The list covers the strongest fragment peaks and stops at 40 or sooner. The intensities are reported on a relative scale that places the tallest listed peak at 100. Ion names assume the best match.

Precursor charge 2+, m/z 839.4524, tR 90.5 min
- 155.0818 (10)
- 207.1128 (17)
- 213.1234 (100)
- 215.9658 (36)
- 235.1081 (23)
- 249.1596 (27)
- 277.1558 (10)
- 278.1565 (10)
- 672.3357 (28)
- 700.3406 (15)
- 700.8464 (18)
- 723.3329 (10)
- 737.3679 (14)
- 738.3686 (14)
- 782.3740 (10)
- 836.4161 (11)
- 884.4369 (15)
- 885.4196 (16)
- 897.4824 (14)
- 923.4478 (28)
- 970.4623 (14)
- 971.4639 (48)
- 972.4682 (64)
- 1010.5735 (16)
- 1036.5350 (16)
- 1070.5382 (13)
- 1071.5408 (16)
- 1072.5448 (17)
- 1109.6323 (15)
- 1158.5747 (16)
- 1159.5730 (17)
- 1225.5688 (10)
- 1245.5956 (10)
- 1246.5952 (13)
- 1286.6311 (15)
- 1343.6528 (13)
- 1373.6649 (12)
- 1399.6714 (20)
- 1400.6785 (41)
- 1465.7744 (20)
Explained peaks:
213.1234	y2
897.4824	b7
1010.5735	b8
1109.6323	b9
1465.7744	b13
Possible sequences:
1) LHLEYLQLVQNGGPP (probable, 90%)
Elemental formula: C77H120N20O22; Calculated mass: 1676.8886 Da; Matched intensity: 20%; Protein match: Cysteine--tRNA ligase, cytoplasmic (CARS1, A0AAF6DLF4); Order not fixed by the main ion series: L1-Q7, Q10-G13

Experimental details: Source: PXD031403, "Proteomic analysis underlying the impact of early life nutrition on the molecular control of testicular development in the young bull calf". Origin (species): Bos taurus. Conditions of this sample: material: testes parenchyma. Enzymatic digestion was performed using trypsin. Spectra were acquired by HCD fragmentation; the instrument was Q Exactive.